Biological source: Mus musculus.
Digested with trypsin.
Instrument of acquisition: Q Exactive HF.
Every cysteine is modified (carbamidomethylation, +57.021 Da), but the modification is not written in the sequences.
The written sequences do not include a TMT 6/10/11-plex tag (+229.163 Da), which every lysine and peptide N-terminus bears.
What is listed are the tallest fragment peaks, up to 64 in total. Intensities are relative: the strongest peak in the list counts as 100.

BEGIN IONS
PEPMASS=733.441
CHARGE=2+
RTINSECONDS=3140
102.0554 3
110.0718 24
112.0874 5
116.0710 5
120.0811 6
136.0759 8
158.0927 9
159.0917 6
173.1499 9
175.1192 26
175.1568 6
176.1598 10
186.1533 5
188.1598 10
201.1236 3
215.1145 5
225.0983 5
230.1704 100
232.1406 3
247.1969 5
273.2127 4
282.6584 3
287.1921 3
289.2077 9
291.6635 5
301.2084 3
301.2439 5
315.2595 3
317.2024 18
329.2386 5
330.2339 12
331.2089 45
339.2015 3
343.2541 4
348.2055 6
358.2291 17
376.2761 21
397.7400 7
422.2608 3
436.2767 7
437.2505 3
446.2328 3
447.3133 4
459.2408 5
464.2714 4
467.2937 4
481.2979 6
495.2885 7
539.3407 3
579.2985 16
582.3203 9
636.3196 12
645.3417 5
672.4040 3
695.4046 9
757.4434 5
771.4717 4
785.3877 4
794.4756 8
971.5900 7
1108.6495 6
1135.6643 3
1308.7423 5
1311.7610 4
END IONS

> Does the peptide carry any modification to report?
No reportable modification.

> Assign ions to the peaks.
110.0718 H immonium
112.0874 R-NH3 immonium
158.0927 y1-NH3
175.1192 y1
215.1145 y2-NH3
230.1704 cleaved tag
232.1406 y2
330.2339 a1
331.2089 y3
358.2291 b1
397.7400 b5^2
437.2505 internal HSLV
446.2328 y4
467.2937 a2
495.2885 b2
582.3203 b3
672.4040 y6
695.4046 b4
771.4717 y7
794.4756 b5
971.5900 y9
1108.6495 y10
1135.6643 b8

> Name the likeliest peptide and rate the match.
QHSLVLLDVGR
Certainty: very strong, 99%
Also possible: nothing close

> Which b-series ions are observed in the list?
b1, b2, b3, b4, b5 and b8.

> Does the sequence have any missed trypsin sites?
There are none.